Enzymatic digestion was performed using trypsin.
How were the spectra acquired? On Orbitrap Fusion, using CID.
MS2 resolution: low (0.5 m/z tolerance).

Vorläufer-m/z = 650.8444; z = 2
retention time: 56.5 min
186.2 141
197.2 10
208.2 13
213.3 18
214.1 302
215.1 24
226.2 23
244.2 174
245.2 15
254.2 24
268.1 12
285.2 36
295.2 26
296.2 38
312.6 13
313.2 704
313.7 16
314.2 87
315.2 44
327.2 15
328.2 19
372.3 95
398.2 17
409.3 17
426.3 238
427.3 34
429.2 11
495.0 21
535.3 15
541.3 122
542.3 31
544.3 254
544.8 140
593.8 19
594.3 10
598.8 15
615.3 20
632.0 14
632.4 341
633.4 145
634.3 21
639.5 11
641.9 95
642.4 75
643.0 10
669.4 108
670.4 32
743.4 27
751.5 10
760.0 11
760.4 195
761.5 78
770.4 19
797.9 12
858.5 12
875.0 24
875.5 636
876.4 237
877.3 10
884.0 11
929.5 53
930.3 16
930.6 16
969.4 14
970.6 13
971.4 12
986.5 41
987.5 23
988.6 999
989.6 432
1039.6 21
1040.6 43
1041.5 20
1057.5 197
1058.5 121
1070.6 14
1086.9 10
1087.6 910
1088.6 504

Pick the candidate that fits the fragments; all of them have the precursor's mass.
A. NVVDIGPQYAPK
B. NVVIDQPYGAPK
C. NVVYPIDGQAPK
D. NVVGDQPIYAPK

Choice B, NVVIDQPYGAPK.

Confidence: 99%
Fragment annotation: 186.2 = a2 | 214.1 = b2 | 226.2 = y2-18 | 244.2 = y2 | 285.2 = a3 | 295.2 = b3-18 | 296.2 = b3-17 | 313.2 = b3 | 315.2 = y3 | 372.3 = y4 | 426.3 = b4 | 427.3 = b4 M+1 | 495.0 = y9^2 | 541.3 = b5 | 542.3 = b5 M+1 | 544.3 = y10^2 | 615.3 = y6-17 | 632.4 = y6 | 633.4 = y6 M+1 | 641.9 = p-18^2 | 669.4 = b6 | 670.4 = b6 M+1 | 743.4 = y7-17 | 760.4 = y7 | 761.5 = y7 M+1 | 875.5 = y8 | 876.4 = y8 M+1 | 929.5 = b8 | 986.5 = b9 | 987.5 = b9 M+1 | 988.6 = y9 | 989.6 = y9 M+1 | 1039.6 = b10-18 | 1040.6 = b10-17 | 1041.5 = b10-17 M+1 | 1057.5 = b10 | 1058.5 = b10 M+1 | 1087.6 = y10 | 1088.6 = y10 M+1